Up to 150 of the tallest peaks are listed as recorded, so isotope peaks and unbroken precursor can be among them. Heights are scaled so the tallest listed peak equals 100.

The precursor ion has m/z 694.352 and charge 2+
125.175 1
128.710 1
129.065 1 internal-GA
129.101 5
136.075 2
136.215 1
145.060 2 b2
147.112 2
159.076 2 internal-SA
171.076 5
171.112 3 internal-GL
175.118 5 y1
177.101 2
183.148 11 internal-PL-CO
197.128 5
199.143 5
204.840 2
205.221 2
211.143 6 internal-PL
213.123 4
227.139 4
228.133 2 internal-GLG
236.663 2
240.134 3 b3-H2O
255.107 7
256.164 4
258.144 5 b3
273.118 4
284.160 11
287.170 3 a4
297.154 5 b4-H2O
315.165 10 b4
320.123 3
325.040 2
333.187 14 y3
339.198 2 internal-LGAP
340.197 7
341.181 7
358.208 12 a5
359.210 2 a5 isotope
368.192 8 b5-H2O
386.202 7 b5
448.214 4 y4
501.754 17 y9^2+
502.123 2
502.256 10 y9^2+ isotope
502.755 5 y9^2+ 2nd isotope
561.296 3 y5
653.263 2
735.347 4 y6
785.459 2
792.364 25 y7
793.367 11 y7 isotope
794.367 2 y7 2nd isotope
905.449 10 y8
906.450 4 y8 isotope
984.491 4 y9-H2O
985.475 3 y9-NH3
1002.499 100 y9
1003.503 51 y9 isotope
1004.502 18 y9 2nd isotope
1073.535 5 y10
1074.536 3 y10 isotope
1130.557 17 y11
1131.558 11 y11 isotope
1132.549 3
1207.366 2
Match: SGLGAPLGC[Propionamide]LDSAR (highly likely)
PTMs: propionamide on C9
Calculated monoisotopic mass: 1386.6925 Da
Share of listed intensity explained: 81%
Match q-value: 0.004
Protein match: glutaryl-CoA dehydrogenase (ETF) (Fjoh_1290, A5FKE5)
Order not shown by the fragments: S1-G2, S12-A13

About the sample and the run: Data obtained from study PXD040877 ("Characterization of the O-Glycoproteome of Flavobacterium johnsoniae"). Taxonomy: Flavobacterium johnsoniae UW101. Sample conditions: strain: UW101; extract: SDS-PAGE gel bands, trypsin digest. Protease used: trypsin. Instrument for these spectra: Orbitrap Fusion Lumos.